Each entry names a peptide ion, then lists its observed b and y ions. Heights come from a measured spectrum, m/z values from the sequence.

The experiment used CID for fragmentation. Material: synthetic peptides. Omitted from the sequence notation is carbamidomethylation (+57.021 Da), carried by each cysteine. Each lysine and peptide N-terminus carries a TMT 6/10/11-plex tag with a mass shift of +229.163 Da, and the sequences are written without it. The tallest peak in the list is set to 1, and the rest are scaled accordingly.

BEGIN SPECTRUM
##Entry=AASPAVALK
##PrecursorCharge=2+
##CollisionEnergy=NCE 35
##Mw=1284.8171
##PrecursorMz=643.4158
#Product m/z | int | ion
301.207 | 0.310 | b1
372.244 | 0.330 | b2
376.276 | 0.430 | y1
414.281 | 0.010 | y6²⁺
457.797 | 0.040 | y7²⁺
459.276 | 0.650 | b3
489.360 | 0.270 | y2
493.316 | 0.010 | y8²⁺
556.329 | 0.050 | b4
560.397 | 0.390 | y3
627.366 | 0.300 | b5
659.465 | 0.160 | y4
726.435 | 0.290 | b6
730.502 | 0.070 | y5
797.472 | 0.230 | b7
827.555 | 1.000 | y6
910.556 | 0.220 | b8
914.587 | 0.360 | y7
985.624 | 0.320 | y8
END SPECTRUM

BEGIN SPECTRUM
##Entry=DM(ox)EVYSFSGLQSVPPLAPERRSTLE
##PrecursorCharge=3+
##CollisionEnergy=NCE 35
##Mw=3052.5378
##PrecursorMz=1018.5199
#Product m/z | int | ion
345.197 | 0.250 | b1
381.217 | 0.500 | y6²⁺
683.378 | 1.000 | y12²⁺
720.344 | 0.250 | b4
761.426 | 0.250 | y6
883.407 | 0.500 | b5
969.026 | 1.000 | y18²⁺
970.439 | 0.500 | b6
987.522 | 0.500 | y8
1086.076 | 0.250 | y20²⁺
1167.608 | 0.500 | y21²⁺
1217.142 | 0.500 | y22²⁺
1281.664 | 0.250 | y23²⁺
1365.749 | 0.500 | y12
END SPECTRUM

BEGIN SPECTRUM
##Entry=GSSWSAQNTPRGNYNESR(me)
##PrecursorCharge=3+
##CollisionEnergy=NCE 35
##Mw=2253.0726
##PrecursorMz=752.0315
#Product m/z | int | ion
276.167 | 0.170 | y2
287.192 | 0.030 | b1
374.224 | 0.030 | b2
405.209 | 0.010 | y3
461.256 | 0.080 | b3
519.252 | 0.010 | y4
553.771 | 0.080 | y9²⁺
604.294 | 0.030 | y10²⁺
647.335 | 0.110 | b4
661.316 | 0.030 | y11²⁺
682.315 | 0.040 | y5
701.357 | 0.070 | b11²⁺
725.345 | 0.030 | y12²⁺
729.868 | 0.130 | b12²⁺
734.367 | 0.210 | b5
760.864 | 0.030 | y13²⁺
786.889 | 0.020 | b13²⁺
796.358 | 0.040 | y6
804.380 | 0.090 | y14²⁺
805.404 | 0.170 | b6
853.380 | 0.180 | y7
868.421 | 0.080 | b14²⁺
897.419 | 0.130 | y15²⁺
925.443 | 0.180 | b15²⁺
933.463 | 0.190 | b7
940.935 | 0.120 | y16²⁺
984.451 | 0.070 | y17²⁺
989.964 | 1.000 | b16²⁺
1009.481 | 0.020 | y8
1033.480 | 0.310 | b17²⁺
1047.506 | 0.160 | b8
1106.534 | 0.020 | y9
1148.553 | 0.120 | b9
1245.606 | 0.010 | b10
END SPECTRUM

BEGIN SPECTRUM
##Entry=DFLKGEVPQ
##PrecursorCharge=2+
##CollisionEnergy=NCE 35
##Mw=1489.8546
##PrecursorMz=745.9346
#Product m/z | int | ion
244.129 | 0.090 | y2
343.198 | 0.020 | y3
345.197 | 0.050 | b1
481.807 | 0.050 | b4²⁺
492.266 | 0.020 | b2
510.318 | 0.040 | b5²⁺
574.839 | 0.720 | b6²⁺
605.350 | 0.030 | b3
624.374 | 1.000 | b7²⁺
672.900 | 0.180 | b8²⁺
886.520 | 0.030 | y6
962.608 | 0.030 | b4
999.604 | 0.010 | y7
1146.672 | 0.040 | y8
1148.672 | 0.090 | b6
1247.740 | 0.260 | b7
END SPECTRUM

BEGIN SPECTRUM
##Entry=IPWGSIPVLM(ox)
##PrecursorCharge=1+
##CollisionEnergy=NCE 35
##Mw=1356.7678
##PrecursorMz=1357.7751
#Product m/z | int | ion
475.258 | 0.120 | y4
626.386 | 0.050 | b3
683.408 | 0.060 | b4
770.440 | 0.340 | b5
883.524 | 1.000 | b6
980.577 | 0.030 | b7
1015.528 | 0.580 | y9
1079.645 | 0.270 | b8
1192.729 | 0.590 | b9
END SPECTRUM

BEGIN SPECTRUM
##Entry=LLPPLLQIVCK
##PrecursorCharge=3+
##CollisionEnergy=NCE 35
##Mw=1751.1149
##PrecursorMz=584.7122
#Product m/z | int | ion
268.657 | 0.034 | y2²⁺
318.191 | 0.034 | y3²⁺
374.733 | 0.068 | y4²⁺
376.276 | 0.237 | y1
456.338 | 0.102 | b2
495.304 | 0.034 | y6²⁺
536.306 | 1.000 | y2
553.391 | 0.051 | b3
635.375 | 0.611 | y3
748.459 | 0.153 | y4
763.528 | 0.068 | b5
876.612 | 0.102 | b6
1004.671 | 0.102 | b7
1117.755 | 0.034 | b8
END SPECTRUM

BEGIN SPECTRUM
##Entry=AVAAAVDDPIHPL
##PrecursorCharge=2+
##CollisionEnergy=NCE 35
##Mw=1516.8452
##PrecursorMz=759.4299
#Product m/z | int | ion
229.155 | 0.020 | y2
301.207 | 0.020 | b1
366.214 | 0.070 | y3
400.276 | 0.040 | b2
471.313 | 0.050 | b3
542.350 | 0.060 | b4
576.350 | 0.320 | y5
613.387 | 0.140 | b5
645.356 | 1.000 | b11²⁺
691.377 | 0.140 | y6
693.883 | 0.140 | b12²⁺
712.456 | 0.080 | b6
827.482 | 0.330 | b7
905.473 | 0.010 | y8
942.509 | 0.880 | b8
976.510 | 0.020 | y9
1039.562 | 0.040 | b9
1047.547 | 0.020 | y10
1118.584 | 0.020 | y11
1152.646 | 0.560 | b10
1217.652 | 0.010 | y12
1289.705 | 0.070 | b11
END SPECTRUM

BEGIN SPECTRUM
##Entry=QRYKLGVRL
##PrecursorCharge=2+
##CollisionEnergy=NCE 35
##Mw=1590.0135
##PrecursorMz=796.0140
#Product m/z | int | ion
358.229 | 0.010 | b1
444.293 | 0.010 | y4
514.330 | 0.030 | b2
517.829 | 0.010 | b4²⁺
557.377 | 0.020 | y5
574.371 | 0.020 | b5²⁺
602.882 | 0.010 | b6²⁺
617.403 | 0.020 | y8²⁺
652.416 | 0.100 | b7²⁺
677.393 | 0.010 | b3
730.467 | 1.000 | b8²⁺
914.635 | 0.020 | y6
1034.651 | 0.010 | b4
1077.698 | 0.060 | y7
1303.825 | 0.040 | b7
END SPECTRUM

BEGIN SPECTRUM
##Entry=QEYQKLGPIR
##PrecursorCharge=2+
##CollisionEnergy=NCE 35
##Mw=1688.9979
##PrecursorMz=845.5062
#Product m/z | int | ion
288.203 | 0.030 | y2
358.229 | 0.280 | b1
385.256 | 0.070 | y3
442.277 | 0.310 | y4
487.271 | 0.480 | b2
520.843 | 0.050 | y7²⁺
555.361 | 0.190 | y5
568.329 | 0.060 | b5²⁺
602.374 | 0.680 | y8²⁺
624.871 | 0.310 | b6²⁺
650.335 | 0.140 | b3
653.382 | 0.170 | b7²⁺
666.896 | 0.310 | y9²⁺
701.908 | 0.590 | b8²⁺
758.450 | 1.000 | b9²⁺
778.393 | 0.130 | b4
912.619 | 0.150 | y6
1040.678 | 0.110 | y7
1135.651 | 0.300 | b5
1203.741 | 0.590 | y8
1248.735 | 0.340 | b6
1305.757 | 0.310 | b7
1332.784 | 0.410 | y9
1402.809 | 0.040 | b8
1515.894 | 0.530 | b9
END SPECTRUM

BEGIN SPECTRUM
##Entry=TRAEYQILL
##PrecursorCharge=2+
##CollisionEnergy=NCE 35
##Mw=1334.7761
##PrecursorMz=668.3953
#Product m/z | int | ion
245.186 | 0.020 | y2
344.203 | 0.030 | b4²⁺
487.319 | 0.010 | b2
489.764 | 0.500 | b6²⁺
546.306 | 0.870 | b7²⁺
558.356 | 0.230 | b3
602.848 | 1.000 | b8²⁺
687.399 | 0.030 | b4
850.462 | 0.020 | b5
978.521 | 0.120 | b6
1091.605 | 0.140 | b7
1204.689 | 0.010 | b8
END SPECTRUM

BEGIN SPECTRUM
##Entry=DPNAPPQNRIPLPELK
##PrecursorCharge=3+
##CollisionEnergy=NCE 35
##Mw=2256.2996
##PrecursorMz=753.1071
#Product m/z | int | ion
345.197 | 0.470 | b1
358.231 | 0.030 | y4²⁺
376.276 | 0.090 | y1
489.360 | 0.170 | y2
556.293 | 0.100 | b3
597.892 | 0.030 | y8²⁺
610.323 | 0.180 | b9²⁺
618.402 | 0.020 | y3
627.330 | 0.310 | b4
654.914 | 0.030 | y9²⁺
666.865 | 0.070 | b10²⁺
715.455 | 0.360 | y4
718.943 | 0.010 | y10²⁺
724.383 | 0.030 | b5
767.469 | 0.070 | y11²⁺
771.933 | 0.080 | b12²⁺
815.996 | 0.340 | y12²⁺
820.460 | 0.010 | b13²⁺
828.539 | 0.030 | y5
851.514 | 0.080 | y13²⁺
884.981 | 0.220 | b14²⁺
908.536 | 0.030 | y14²⁺
925.592 | 0.360 | y6
941.523 | 0.070 | b15²⁺
949.494 | 0.150 | b7
957.062 | 1.000 | y15²⁺
1038.676 | 0.090 | y7
1063.537 | 0.020 | b8
1332.722 | 0.010 | b10
1542.859 | 0.010 | b12
1630.984 | 0.010 | y12
END SPECTRUM